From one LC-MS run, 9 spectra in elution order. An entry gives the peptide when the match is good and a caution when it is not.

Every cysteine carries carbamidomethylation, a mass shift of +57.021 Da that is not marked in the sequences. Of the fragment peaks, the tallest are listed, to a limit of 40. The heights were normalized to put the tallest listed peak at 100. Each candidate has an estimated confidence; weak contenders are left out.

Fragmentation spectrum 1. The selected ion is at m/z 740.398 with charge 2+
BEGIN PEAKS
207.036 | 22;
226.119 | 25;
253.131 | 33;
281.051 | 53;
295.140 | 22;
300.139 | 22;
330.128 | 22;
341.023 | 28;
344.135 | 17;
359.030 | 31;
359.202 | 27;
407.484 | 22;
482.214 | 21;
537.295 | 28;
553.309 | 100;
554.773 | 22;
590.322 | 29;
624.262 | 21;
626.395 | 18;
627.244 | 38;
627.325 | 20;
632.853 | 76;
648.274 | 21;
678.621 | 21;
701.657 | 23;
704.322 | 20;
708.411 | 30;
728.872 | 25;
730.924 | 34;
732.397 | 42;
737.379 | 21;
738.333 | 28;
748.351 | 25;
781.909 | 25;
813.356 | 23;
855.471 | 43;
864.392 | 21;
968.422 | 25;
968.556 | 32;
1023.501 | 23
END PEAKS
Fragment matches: 359.202 -> y3 +SPR, 553.309 -> y5 +PP, 855.471 -> y8 +SSK, 968.556 -> y9 +I, 632.853 -> y12++ +PQA, 295.140 -> b4-H2O
Peptide candidates:
  GASPQAISSKPPSPR, high
Observed mass: 1478.781 Da
Residues whose order the peaks leave open: G1-S3, P4-A6, S8-K10, S13-R15

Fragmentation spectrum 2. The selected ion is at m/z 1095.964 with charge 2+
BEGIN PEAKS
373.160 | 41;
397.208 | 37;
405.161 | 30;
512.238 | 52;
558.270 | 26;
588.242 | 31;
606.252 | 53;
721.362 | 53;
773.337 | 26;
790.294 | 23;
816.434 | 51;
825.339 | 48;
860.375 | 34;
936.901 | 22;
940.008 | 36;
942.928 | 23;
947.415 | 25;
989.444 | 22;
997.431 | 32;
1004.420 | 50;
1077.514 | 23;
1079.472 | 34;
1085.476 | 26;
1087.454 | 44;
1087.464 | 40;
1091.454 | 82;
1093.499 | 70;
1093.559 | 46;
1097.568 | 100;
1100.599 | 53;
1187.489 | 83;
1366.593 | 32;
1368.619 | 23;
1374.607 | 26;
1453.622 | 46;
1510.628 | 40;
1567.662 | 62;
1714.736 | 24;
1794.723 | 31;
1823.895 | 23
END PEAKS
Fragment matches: 397.208 -> y3 +SYK, 512.238 -> y4 +D, 773.337 -> y6 +NF, 860.375 -> y7 +S, 947.415 -> y8 +S, 1004.420 -> y9 +G, 1091.454 -> y10 +S, 1366.593 -> y12 +FQ, 1453.622 -> y13 +S, 1510.628 -> y14 +G, 1567.662 -> y15 +G, 1714.736 -> y16 +F, 936.901 -> y18++ +AS, 825.339 -> b10, 1187.489 -> b13 +FQS, 1794.723 -> b19, 606.252 -> b7-H2O, 1087.454 -> precursor-NH3++
Peptide candidates:
  SGSSASFGGSFQSGSSNFDSYK, very high
Observed mass: 2189.913 Da
Residues whose order the peaks leave open: S1-S4, A5-S6, F11-Q12, N17-F18, S20-K22

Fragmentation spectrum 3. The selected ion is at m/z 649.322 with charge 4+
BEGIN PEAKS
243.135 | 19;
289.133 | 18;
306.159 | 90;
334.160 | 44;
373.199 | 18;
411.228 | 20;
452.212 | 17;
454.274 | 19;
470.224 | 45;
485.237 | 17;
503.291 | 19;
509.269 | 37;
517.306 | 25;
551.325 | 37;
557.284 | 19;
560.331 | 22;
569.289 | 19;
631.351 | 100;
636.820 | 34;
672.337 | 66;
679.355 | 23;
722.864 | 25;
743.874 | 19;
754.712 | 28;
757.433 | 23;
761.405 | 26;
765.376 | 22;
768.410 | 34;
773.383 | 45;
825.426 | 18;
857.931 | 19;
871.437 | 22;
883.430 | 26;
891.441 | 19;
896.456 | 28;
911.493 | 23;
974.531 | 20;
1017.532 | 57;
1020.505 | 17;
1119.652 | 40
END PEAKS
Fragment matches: 517.306 -> y5, 631.351 -> y6 +N, 768.410 -> y7 +H, 883.430 -> y8 +D, 636.820 -> y11++ +IEF, 672.337 -> y12++ +A, 722.864 -> y13++ +T, 773.383 -> y14++ +T, 896.456 -> y16++ +VF, 334.160 -> b2 +FW, 306.159 -> a2, 243.135 -> int IE, 470.224 -> int PDKE, 569.289 -> int PDKEV
Peptide candidates:
  FWPDKEVFTTAIEFDHNTIAGR, high
Observed mass: 2593.259 Da
Residues whose order the peaks leave open: F1-W2, P3-E6, V7-F8, I12-F14, T18-R22

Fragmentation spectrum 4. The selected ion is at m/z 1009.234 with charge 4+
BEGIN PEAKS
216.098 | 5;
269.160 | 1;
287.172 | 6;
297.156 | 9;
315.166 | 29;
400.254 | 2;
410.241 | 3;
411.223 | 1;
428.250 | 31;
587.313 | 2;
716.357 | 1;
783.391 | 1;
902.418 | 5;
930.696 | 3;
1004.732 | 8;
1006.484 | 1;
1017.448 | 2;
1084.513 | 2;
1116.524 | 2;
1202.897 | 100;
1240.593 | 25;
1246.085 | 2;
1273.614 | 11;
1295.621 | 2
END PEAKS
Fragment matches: 587.313 -> y5, 716.357 -> y6 +E, 1017.448 -> y9 +GED, 1116.524 -> y10 +V, 1084.513 -> y28+++, 1202.897 -> y31+++ +PEE, 1240.593 -> y32+++ +I, 930.696 -> y32++++, 1273.614 -> y33+++ +V, 216.098 -> b2 +NT, 315.166 -> b3 +V, 428.250 -> b4 +I, 783.391 -> b7 +PEE, 1006.484 -> b26+++, 297.156 -> b3-H2O, 410.241 -> b4-H2O, 411.223 -> b4-NH3, 287.172 -> a3, 400.254 -> a4, 1004.732 -> precursor-H2O++++
Peptide candidates:
  NTVIPEEPMFRPEFPSQEPEHDVVIVGEDESPIDR, low
Observed mass: 4032.907 Da

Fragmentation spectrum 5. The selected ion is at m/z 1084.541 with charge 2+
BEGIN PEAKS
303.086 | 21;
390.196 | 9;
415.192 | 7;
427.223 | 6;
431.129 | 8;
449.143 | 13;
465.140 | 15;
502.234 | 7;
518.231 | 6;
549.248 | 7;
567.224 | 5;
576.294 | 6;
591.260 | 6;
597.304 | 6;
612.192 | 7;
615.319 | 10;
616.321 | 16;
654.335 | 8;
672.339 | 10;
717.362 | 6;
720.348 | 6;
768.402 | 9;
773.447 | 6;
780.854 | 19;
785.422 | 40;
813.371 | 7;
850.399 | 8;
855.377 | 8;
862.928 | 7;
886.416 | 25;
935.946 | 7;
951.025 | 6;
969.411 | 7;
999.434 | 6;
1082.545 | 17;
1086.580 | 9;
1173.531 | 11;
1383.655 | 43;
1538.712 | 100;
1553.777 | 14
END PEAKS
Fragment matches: 886.416 -> y8, 1173.531 -> y11 +ADT, 1383.655 -> y13 +PI, 1553.777 -> y15 +GL, 502.234 -> b4, 615.319 -> b5 +L, 672.339 -> b6 +G, 785.422 -> b7 +L, 597.304 -> b5-H2O, 654.335 -> b6-H2O, 768.402 -> b7-NH3
Peptide candidates:
  EMIQLGLPIADTPPDDDSIK, high
Observed mass: 2167.067 Da
Residues whose order the peaks leave open: E1-Q4, P8-I9, A10-T12, P13-K20

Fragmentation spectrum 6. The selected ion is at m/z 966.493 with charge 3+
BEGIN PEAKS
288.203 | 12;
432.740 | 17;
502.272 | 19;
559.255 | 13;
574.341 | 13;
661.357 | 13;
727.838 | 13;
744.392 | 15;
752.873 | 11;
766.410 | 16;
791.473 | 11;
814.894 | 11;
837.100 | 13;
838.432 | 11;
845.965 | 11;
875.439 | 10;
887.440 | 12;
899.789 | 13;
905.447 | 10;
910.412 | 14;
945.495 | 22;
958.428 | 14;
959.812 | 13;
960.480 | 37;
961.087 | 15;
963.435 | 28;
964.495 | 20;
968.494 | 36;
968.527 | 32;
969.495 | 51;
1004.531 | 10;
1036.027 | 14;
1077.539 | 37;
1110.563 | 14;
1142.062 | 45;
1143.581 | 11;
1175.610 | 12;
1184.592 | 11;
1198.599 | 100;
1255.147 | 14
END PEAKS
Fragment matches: 661.357 -> y12++, 1077.539 -> y19++, 1142.062 -> y20++ +E, 1198.599 -> y21++ +L, 1255.147 -> y22++ +L, 899.789 -> y24+++ +GM, 502.272 -> b5, 744.392 -> b7 +LE, 905.447 -> b16-NH3++, 960.480 -> precursor-H2O+++
Peptide candidates:
  VTGMLLEM[Oxidation]DQTEVLHLLESPEALNAK, low
Observed mass: 2896.457 Da

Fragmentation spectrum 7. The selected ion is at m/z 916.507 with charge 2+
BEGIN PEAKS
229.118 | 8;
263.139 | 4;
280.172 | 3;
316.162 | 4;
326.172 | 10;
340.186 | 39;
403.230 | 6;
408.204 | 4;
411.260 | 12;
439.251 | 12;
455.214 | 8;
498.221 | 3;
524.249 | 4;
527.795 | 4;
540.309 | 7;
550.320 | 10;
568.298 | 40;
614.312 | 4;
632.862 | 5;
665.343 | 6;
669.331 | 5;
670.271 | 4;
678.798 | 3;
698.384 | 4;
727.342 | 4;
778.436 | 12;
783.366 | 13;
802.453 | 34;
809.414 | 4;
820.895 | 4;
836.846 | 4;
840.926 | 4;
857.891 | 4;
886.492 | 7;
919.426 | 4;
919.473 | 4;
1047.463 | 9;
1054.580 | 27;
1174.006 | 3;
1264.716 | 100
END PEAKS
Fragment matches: 886.492 -> y8, 1054.580 -> y10 +PA, 527.795 -> y10++, 1264.716 -> y12 +PI, 632.862 -> y12++, 802.453 -> y15++ +PLE, 229.118 -> b2 +DL, 326.172 -> b3 +P, 439.251 -> b4 +L, 568.298 -> b5 +E, 665.343 -> b6 +P, 778.436 -> b7 +I, 411.260 -> a4, 340.186 -> int PLE, 550.320 -> int PLEPI
Peptide candidates:
  DLPLEPIPAPDLDSIVK, high
Observed mass: 1830.999 Da
Residues whose order the peaks leave open: D1-L2, P8-A9, P10-K17

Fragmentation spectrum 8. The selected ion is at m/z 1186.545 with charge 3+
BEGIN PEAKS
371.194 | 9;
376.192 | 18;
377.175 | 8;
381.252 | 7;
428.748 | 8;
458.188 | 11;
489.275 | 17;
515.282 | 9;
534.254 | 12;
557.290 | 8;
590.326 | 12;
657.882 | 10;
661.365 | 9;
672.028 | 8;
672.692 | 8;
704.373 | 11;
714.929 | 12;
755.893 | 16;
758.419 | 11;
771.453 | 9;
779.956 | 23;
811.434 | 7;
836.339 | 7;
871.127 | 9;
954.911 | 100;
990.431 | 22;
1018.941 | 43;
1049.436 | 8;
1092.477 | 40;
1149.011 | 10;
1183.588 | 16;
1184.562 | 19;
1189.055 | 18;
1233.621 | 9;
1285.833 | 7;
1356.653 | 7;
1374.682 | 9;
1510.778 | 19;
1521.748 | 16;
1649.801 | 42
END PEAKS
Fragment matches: 534.254 -> y4, 1049.436 -> y9, 954.911 -> y18++, 990.431 -> y19++ +A, 1018.941 -> y20++ +G, 1092.477 -> y21++ +F, 1149.011 -> y22++ +I, 1374.682 -> b14, 1521.748 -> b15 +F, 1649.801 -> b17 +GA, 1356.653 -> b14-H2O, 458.188 -> int QDVD
Peptide candidates:
  ASSATNIVDDLSSIFGAPASQSGGFQDVDGETEER, low
Observed mass: 3556.613 Da

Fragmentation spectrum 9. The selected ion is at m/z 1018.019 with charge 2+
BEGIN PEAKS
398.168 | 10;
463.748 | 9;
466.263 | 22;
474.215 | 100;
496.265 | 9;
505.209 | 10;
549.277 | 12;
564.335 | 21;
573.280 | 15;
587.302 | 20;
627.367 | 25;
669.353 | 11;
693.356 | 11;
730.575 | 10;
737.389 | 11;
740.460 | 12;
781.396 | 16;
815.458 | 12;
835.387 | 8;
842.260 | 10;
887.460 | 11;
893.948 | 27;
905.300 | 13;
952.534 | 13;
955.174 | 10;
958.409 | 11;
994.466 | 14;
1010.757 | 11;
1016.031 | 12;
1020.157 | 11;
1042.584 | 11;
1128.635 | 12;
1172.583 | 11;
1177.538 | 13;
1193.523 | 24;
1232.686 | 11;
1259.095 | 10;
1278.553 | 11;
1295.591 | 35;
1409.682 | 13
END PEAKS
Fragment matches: 474.215 -> y4, 587.302 -> y5 +I, 994.466 -> y8 +MFE, 1295.591 -> y11 +TEA, 627.367 -> b6, 740.460 -> b7 +L, 1278.553 -> y11-NH3, 952.534 -> b9-H2O
Peptide candidates:
  ALLESILTEAMFEIPDDK, high
Observed mass: 2034.023 Da
Residues whose order the peaks leave open: A1-I6, T8-A10, M11-E13, P15-K18

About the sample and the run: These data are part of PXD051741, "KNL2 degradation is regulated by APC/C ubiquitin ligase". organism=Arabidopsis thaliana. Sample details: extract: IgG bead affinity purification, in-gel tryptic digest. The peptides result from digestion with trypsin. Instrument = maXis.